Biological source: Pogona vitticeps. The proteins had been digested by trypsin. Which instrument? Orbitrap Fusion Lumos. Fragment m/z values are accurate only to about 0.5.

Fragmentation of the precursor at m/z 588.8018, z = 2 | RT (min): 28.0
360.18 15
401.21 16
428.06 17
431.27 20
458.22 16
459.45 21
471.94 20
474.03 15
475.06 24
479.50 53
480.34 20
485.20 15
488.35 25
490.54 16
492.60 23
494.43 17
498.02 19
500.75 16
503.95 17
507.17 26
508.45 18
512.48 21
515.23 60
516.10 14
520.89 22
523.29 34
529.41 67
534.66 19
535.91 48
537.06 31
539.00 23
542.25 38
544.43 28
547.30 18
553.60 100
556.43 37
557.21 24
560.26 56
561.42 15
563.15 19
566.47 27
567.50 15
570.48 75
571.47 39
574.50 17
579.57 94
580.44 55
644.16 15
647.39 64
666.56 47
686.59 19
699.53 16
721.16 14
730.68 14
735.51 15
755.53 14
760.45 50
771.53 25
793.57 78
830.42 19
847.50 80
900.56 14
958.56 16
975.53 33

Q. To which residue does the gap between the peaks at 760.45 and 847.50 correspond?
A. The two peaks differ by 87.05; this matches serine (S), residue mass 87.03.

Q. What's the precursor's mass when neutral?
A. By the relation M = (m/z − 1.00728) × 2, M is 1175.589 Da.

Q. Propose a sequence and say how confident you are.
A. SNQSLSEARGK
Confidence: 0.99

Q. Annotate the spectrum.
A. {"y3": 360.18, "y4": 431.27, "y5": 560.26, "y6": 647.39, "y7": 760.45, "y8": 847.50, "y9": 975.53, "y9^2": 488.35, "y8-NH3": 830.42, "precursor-H2O^2": 579.57, "y5 isotope": 561.42}

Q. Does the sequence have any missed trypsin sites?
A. The sequence shows 1: after R9.

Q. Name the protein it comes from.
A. Synaptopodin (SYNPO, A0A6J0UP34), residues 724 to 734.